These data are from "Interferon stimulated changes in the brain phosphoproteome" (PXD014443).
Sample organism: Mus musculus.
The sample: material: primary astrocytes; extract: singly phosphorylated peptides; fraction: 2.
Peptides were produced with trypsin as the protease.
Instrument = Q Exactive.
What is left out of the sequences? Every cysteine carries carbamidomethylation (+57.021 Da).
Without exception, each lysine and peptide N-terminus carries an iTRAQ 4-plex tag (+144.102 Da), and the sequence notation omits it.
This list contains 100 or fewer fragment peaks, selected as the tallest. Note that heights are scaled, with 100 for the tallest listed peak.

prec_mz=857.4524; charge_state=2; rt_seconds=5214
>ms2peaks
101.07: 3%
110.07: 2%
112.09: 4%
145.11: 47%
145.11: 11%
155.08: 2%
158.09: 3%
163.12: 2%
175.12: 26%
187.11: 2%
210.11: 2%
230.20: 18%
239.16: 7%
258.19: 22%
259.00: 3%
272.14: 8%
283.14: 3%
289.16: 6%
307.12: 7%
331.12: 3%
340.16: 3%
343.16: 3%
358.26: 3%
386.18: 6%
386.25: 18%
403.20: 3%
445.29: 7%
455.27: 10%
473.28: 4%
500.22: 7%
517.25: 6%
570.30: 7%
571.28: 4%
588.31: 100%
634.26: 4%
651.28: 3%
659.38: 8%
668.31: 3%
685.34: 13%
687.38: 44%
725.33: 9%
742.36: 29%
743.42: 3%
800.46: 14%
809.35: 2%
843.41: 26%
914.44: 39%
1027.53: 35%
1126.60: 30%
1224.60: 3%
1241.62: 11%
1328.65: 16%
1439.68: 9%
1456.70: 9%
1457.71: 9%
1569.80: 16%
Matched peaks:
- 175.12: y1
- 289.16: y2
- 403.20: y3
- 517.25: y4
- 685.34: y6
- 742.36: y7
- 843.41: y8
- 914.44: y9
- 1027.53: y10
- 1126.60: y11
- 1241.62: y12
- 1328.65: y13
- 1456.70: y14
- 258.19: b1
- 386.25: b2
- 473.28: b3
- 588.31: b4
- 687.38: b5
- 800.46: b6
- 158.09: y1-17
- 272.14: y2-17
- 386.18: y3-17
- 500.22: y4-17
- 668.31: y6-17
- 725.33: y7-17
- 1224.60: y12-17
- 1439.68: y14-17
- 455.27: b3-18
- 570.30: b4-18
- 571.28: b4-17
- 230.20: a1
- 358.26: a2
- 445.29: a3
- 659.38: a5
- 155.08: int. GP
- 283.14: int. PAN
- 331.12: int. QSD
- 340.16: int. GPAN
- 101.07: imm. Q
- 112.09: imm. R-17
- 145.11: cleaved tag
- 1457.71: y14 isotope
Assignment: LQSDVLATGPANNNR
How sure: 99%
Competing matches: none in contention
Mass error: -1.5 ppm
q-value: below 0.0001
From protein: DENN domain-containing protein 5B (Dennd5b, A2RSQ0)
Organism: Mus musculus
Precursor neutral mass: 1712.890 Da